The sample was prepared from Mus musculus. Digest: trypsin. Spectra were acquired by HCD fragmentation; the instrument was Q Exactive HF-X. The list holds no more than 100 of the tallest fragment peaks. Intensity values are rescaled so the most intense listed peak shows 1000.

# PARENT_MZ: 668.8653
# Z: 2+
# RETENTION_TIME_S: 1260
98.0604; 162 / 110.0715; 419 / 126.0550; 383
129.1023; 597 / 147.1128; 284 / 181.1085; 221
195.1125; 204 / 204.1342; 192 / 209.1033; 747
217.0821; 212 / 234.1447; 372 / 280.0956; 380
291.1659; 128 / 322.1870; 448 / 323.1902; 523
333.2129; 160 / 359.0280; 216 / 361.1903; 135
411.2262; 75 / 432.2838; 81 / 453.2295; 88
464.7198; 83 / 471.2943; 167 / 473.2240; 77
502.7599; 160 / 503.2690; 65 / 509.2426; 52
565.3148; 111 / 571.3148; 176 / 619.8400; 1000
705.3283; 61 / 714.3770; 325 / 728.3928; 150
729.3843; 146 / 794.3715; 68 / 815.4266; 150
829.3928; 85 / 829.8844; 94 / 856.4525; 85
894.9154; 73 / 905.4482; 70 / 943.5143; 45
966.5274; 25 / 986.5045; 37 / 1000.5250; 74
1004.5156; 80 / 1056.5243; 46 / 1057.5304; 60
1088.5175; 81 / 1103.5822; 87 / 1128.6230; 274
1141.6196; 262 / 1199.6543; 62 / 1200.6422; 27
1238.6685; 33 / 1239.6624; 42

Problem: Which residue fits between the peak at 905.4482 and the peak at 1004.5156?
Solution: The observed gap, 99.0674, agrees with the residue mass of valine (V), 99.0684.

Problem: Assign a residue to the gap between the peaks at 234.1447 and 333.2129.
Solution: The difference is 99.0682, which corresponds to valine (V), residue mass 99.0684.

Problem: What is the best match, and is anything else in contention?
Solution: HAKEVQPDVVSK (99%)

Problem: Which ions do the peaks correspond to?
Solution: {"110.07": "immonium H", "129.10": "y1-H2O", "147.11": "y1", "181.11": "a2", "209.10": "b2", "234.14": "y2", "333.21": "y3", "411.23": "internal PDVV", "432.28": "y4", "453.23": "b8(2+)", "502.76": "b9(2+)", "565.31": "b5", "905.45": "b8", "986.50": "b9-H2O", "1000.53": "y9", "1004.52": "b9", "1103.58": "b10", "1128.62": "y10", "1199.65": "y11"}